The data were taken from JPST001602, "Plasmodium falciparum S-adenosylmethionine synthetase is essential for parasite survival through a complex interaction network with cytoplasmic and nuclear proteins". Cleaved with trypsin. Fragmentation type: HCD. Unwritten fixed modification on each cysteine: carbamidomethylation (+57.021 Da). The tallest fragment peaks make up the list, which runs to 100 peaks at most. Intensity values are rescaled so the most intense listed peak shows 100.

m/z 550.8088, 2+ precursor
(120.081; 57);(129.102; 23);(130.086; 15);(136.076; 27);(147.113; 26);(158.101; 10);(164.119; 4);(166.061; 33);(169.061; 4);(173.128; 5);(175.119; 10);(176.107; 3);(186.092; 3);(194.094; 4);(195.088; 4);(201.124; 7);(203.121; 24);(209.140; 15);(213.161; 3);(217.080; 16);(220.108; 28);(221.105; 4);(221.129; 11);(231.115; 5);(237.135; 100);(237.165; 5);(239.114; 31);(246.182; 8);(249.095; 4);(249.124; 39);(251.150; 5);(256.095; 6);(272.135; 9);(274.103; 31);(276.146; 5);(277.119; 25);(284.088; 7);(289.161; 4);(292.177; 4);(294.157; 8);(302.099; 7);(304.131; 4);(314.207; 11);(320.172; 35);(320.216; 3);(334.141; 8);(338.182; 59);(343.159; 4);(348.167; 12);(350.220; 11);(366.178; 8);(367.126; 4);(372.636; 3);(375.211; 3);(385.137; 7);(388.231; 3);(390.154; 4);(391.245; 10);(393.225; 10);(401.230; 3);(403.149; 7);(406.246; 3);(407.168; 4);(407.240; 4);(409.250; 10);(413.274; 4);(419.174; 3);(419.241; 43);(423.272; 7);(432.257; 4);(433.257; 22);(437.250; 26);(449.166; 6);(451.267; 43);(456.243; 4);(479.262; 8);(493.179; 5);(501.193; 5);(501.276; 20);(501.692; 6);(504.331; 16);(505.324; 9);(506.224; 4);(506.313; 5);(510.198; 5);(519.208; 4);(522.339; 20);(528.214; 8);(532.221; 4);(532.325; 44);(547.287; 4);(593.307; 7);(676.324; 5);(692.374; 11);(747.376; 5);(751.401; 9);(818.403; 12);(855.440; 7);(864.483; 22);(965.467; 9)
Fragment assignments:
147.113	y(1)
246.182	y(2)
409.250	y(3)
751.401	y(6)
864.483	y(7)
501.276	y(8)^2
237.135	b(2)
350.220	b(3)
479.262	b(4)
593.307	b(5)
692.374	b(6)
855.440	b(7)
129.102	y(1)-18
130.086	y(1)-17
209.140	a(2)
451.267	a(4)
456.243	int IENV
506.224	int ENVY
136.076	imm. Y
First choice: VHIENVYVK [0.99]
Chemical formula: C51H81N13O14
Theoretical neutral mass: 1099.6026 Da
Intensity explained: 29%
Neutral mass: 1099.603 Da
Another precursor seems to contribute: MVEEGHFAAEDVASR, 3+, precursor 549.92. Ions: y(1) 175.119, b(2) 231.115, y(4) 432.257, y(5) 547.287, y(6) 676.324, y(8) 818.403, y(9) 965.467